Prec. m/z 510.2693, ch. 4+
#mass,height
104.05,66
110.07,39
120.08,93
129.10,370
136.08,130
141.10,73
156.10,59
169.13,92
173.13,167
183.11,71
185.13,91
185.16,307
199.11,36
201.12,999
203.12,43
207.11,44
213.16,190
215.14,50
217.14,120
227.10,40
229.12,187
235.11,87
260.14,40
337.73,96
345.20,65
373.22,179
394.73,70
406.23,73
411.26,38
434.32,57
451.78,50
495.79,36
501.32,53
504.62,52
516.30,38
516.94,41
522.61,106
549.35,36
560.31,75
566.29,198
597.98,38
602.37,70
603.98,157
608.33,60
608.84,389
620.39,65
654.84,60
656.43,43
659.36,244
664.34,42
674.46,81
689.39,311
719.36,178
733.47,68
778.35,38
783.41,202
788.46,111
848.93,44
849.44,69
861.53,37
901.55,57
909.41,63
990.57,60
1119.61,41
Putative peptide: DLIMKEDYELVSTKPTR (confident, 99%)
PTMs: none | Formula: C89H148N22O30S | Error: +1.4 ppm | Explained intensity: 54% | Bonds covered: 11 of 16 | From protein: Receptor-interacting serine/threonine-protein kinase 2 (RIPK2, O43353) | Residues the ladder does not order: D1-L2, D7-E9, P15-R17
Fragment matches: {"imm. M": 104.05, "imm. Y": 136.08, "int. LV-CO": 185.16, "int. PT": 199.11, "a2": 201.12, "int. LV": 213.16, "b2": 229.12, "int. MK": 260.14, "y6++": 345.20, "y3": 373.22, "y7++": 394.73, "y4": 501.32, "y13+++": 522.61, "y14+++": 566.29, "y5": 602.37, "y15+++": 603.98, "y11++": 654.84, "y6": 689.39, "y12++": 719.36, "y13++": 783.41, "y7": 788.46, "y14++": 848.93, "y14++ 13C": 849.44, "y8": 901.55}

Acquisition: Sample: Homo sapiens. Conditions of this sample: extract: whole proteome; method: triplex SILAC (light/medium/heavy), basic reversed-phase fractionation, Q Exactive; silac mix: light DMSO, medium lenalidomide 1 uM, heavy lenalidomide 10 uM; fraction: 01. Protein digestion was performed with trypsin. The experiment used HCD for fragmentation.